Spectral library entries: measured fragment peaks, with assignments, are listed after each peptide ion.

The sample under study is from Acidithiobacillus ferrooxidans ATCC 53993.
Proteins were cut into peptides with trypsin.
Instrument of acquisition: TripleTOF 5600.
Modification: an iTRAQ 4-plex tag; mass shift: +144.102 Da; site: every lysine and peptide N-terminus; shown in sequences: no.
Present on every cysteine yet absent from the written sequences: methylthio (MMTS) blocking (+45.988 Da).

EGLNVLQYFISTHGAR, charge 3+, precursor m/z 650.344
101.071	30	immonium Q
110.070	74	immonium H
120.079	92	immonium F
136.075	108	immonium Y
145.109	30	whole tag
175.118	43	y1
195.084	25	?
233.163	22	?
239.111	31	internal TH
242.150	25	internal LQ
246.158	39	y2
264.124	43	?
266.131	24	?
272.170	33	?
274.151	70	b1
283.145	45	?
284.142	21	?
291.216	34	?
303.176	63	y3
311.134	30	?
326.144	26	internal STH
331.171	67	b2
348.216	23	?
383.165	22	internal STHG
416.256	170	a3
423.207	71	y4-NH3
440.233	75	y4
444.253	202	b3
454.203	26	?
462.192	27	?
513.275	40	?
524.252	23	y5-NH3
530.300	83	a4
541.281	86	y5
551.292	27	?
557.295	33	?
558.298	999	b4
584.291	25	?
610.299	22	y6-H2O
611.287	40	y6-NH3
612.348	26	?
628.310	223	y6
629.363	230	?
656.365	38	?
657.366	617	b5
706.362	22	?
721.393	29	?
724.367	30	y7-NH3
741.397	263	y7
770.443	202	b6
785.406	33	?
787.478	33	?
831.476	35	?
870.478	58	?
871.444	23	y8-NH3
888.461	204	y8
898.501	185	b7
916.460	26	?
1016.544	22	?
1033.564	45	?
1051.523	211	y9
1061.570	45	b8
1162.562	52	y10-NH3
1179.588	124	y10
Confidence: 0.99